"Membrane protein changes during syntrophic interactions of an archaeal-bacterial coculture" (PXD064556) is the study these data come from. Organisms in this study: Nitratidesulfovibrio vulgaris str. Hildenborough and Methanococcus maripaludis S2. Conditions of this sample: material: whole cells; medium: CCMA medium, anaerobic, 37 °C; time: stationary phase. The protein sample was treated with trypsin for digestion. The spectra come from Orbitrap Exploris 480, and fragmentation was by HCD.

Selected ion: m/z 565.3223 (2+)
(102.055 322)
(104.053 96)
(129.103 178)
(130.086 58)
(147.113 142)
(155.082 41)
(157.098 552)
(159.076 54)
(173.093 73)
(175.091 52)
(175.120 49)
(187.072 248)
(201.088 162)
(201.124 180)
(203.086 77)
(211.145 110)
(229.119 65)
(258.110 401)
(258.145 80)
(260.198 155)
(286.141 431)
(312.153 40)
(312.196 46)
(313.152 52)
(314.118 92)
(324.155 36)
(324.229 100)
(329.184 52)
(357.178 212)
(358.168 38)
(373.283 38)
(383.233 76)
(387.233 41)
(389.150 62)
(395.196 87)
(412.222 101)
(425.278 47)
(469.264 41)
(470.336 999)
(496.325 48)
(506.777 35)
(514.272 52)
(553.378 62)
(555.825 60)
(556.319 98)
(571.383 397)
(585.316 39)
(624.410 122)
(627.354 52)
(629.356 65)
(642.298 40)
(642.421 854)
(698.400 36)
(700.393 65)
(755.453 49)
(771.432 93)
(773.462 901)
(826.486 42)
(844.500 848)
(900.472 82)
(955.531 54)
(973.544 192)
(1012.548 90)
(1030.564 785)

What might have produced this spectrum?
VGEAMATPLIK
Reliability: 0.99
Other candidates: n/a

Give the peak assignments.
102.055 (imm E), 104.053 (imm M), 129.103 (a2+), 130.086 (y1-NH3+), 147.113 (y1+), 155.082 (int AT-H2O), 157.098 (b2+), 159.076 (int GE-CO), 173.093 (int AT), 175.091 (int AM-CO), 187.072 (int GE), 201.088 (int EA), 203.086 (int AM), 211.145 (int PL), 258.110 (int GEA), 258.145 (a3+), 260.198 (y2+), 286.141 (b3+), 312.196 (int TPL), 324.229 (int PLI), 329.184 (a4+), 357.178 (b4+), 373.283 (y3+), 383.233 (int ATPL), 387.233 (y7++), 389.150 (int GEAM), 425.278 (int TPLI), 470.336 (y4+), 506.777 (y10-H2O++), 553.378 (y5-H2O+), 556.319 (precursor-H2O++), 571.383 (y5+), 624.410 (y6-H2O+), 642.298 (b7-H2O+), 642.421 (y6+), 755.453 (y7-H2O+), 773.462 (y7+), 826.486 (y8-H2O+), 844.500 (y8+), 955.531 (y9-H2O+), 973.544 (y9+), 1012.548 (y10-H2O+), 1030.564 (y10+)

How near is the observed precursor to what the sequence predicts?
Calculated m/z 565.3179 implies an error of +7.8 ppm.

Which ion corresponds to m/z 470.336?
Assignment for m/z 470.336: y4+, i.e. the last 4 residues (PLIK), charge 1+.

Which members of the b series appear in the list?
b2, b3 and b4.

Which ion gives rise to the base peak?
That's y4+ at m/z 470.336, in other words the last 4 residues (PLIK), charge 1+.